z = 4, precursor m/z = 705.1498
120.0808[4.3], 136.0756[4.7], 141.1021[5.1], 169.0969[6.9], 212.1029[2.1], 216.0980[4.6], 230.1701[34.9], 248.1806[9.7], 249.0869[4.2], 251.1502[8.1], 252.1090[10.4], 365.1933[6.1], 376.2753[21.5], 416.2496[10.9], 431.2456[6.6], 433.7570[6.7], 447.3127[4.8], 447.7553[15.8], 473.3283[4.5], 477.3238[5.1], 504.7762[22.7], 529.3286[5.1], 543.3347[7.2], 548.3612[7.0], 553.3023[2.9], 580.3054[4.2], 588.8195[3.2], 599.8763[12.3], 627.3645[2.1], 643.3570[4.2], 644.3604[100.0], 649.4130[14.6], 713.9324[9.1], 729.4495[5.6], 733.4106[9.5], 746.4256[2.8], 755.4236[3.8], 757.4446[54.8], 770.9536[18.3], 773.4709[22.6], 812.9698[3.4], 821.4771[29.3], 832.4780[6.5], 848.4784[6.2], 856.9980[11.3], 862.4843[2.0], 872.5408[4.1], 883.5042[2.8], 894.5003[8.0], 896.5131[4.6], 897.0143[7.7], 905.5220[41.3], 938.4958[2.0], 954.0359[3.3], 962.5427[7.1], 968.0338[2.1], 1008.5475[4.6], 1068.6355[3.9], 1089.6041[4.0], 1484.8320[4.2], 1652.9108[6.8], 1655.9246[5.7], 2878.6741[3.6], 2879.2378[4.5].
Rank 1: [TMT6plex]-WIDIHNPATNEVIGRVPQATK[TMT6plex], 99%
PTMs: a TMT 6/10/11-plex tag on the N-terminus and a TMT 6/10/11-plex tag on K21; Theoretical neutral mass: 2816.5703 Da; Precursor error: -0.1 ppm; Cleavages seen: 18 of 20; Taxon: Homo sapiens; Measured neutral mass: 2816.570 Da; Residues whose order the peaks leave open: G14-R15, P17-Q18
Fragment annotation: y1+ +K[TMT6plex] at 376.2753, y2+ +T at 477.3238, y3+ +A at 548.3612, y5+ +PQ at 773.4709, y6+ +V at 872.5408, y8++ +GR at 543.3347, y9++ +I at 599.8763, y10++ +V at 649.4130, y11++ +E at 713.9324, y12++ +N at 770.9536, y13++ +T at 821.4771, y14++ +A at 856.9980, y15++ +P at 905.5220, y16++ +N at 962.5427, b1+ +[TMT6plex]-W at 416.2496, b2+ +I at 529.3286, b3+ +D at 644.3604, b4+ +I at 757.4446, b5+ +H at 894.5003, b5++ at 447.7553, b6+ +N at 1008.5475, b6++ at 504.7762, b7++ +P at 553.3023, b8++ +A at 588.8195, y8-NH3+ at 1068.6355, y13-NH3++ at 812.9698, y14-NH3++ at 848.4784, y15-H2O++ at 896.5131, y15-NH3++ at 897.0143, y16-NH3++ at 954.0359, b8-NH3++ at 580.3054, a4+ at 729.4495, int. PA-CO at 141.1021, int. PA at 169.0969, int. NP at 212.1029, int. TN at 216.0980, int. IH at 251.1502, int. HN at 252.1090, int. IHN at 365.1933, intact tag at 230.1701

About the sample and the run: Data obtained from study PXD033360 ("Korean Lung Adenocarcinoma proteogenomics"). In terms of species, the sample is from Homo sapiens. Conditions of this sample: material: lung tissue; clinical group: never-smoker lung adenocarcinoma without EGFR or ALK alteration; extract: tryptic peptides, high-pH reversed-phase fraction, global proteome; fraction: 13. The peptides come from proteins digested with trypsin. Mass spectrometer Q Exactive, fragmentation HCD.